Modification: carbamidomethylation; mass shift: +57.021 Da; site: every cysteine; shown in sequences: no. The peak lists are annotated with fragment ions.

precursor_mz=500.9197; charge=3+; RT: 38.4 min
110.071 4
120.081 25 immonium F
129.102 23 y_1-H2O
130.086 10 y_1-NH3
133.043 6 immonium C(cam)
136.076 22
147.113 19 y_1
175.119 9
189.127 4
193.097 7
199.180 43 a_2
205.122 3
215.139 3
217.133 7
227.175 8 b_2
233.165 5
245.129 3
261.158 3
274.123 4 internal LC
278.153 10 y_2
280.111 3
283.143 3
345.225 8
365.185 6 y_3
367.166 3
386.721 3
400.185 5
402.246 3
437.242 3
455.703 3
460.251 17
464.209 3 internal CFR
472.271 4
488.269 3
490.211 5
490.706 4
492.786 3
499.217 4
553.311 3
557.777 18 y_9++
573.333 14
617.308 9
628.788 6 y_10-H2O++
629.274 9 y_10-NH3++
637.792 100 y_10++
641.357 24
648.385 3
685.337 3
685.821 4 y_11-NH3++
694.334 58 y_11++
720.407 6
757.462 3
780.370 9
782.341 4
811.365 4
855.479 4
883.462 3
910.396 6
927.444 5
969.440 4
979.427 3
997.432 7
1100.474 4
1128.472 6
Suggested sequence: LLCFRFGNQSMK 99%
Observed mass: 1499.737 Da; Order not fixed by the main ion series: F4-Q9

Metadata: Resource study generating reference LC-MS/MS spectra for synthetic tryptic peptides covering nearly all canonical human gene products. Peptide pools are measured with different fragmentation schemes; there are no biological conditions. Conditions of this sample: run type: standard. Fragmentation: HCD. Source: synthetic peptides.